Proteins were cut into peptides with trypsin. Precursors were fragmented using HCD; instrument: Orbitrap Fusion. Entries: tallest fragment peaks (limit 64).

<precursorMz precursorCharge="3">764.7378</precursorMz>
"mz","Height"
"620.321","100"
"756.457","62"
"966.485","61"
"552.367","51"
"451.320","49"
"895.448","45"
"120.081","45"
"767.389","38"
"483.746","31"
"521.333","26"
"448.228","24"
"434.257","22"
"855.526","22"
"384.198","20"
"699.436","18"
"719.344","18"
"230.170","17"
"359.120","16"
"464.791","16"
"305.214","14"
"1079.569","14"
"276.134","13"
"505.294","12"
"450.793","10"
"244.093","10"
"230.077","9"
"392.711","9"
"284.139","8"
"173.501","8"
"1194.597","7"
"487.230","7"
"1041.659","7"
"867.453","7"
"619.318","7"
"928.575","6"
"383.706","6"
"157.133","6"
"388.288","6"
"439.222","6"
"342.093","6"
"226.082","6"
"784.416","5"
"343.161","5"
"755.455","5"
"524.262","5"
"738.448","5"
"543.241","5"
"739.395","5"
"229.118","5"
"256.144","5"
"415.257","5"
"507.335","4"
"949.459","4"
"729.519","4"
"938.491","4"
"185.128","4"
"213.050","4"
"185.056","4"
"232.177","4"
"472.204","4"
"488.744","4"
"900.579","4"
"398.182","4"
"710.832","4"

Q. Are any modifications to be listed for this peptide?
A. Yes, it carries a TMTpro tag on the N-terminus and a TMTpro tag on K15.

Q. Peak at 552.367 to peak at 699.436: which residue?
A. Observed difference: 147.069. Matching residue: phenylalanine (F). Residue mass: 147.068.

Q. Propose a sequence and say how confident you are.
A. [TMTpro]-EADFQAIDNEVGFTK[TMTpro]
How sure: very high

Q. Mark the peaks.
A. imm F (120.081), internal-AI-CO (157.133), internal-AI (185.128), internal-NE-H2O (226.082), internal-ID (229.118), internal-DN (230.077), internal-NE (244.093), internal-FQ (276.134), intact tag (305.214), internal-IDN (343.161), internal-DNE (359.120), b1 (434.257), y1 (451.320), internal-IDNE (472.204), b2 (505.294), y2 (552.367), b3 (620.321), y3 (699.436), y4-H2O (738.448), a4 (739.395), y4 (756.457), b4 (767.389), y5 (855.526), a5 (867.453), b5 (895.448), a6 (938.491), b6-NH3 (949.459), b6 (966.485), b7 (1079.569), b8 (1194.597)

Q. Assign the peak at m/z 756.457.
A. That peak, m/z 756.457, is y4: the last 4 residues (GFTK), charge 1+.

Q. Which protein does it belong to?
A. STE20-like serine/threonine-protein kinase (Slk, O08815), residues 508 to 522.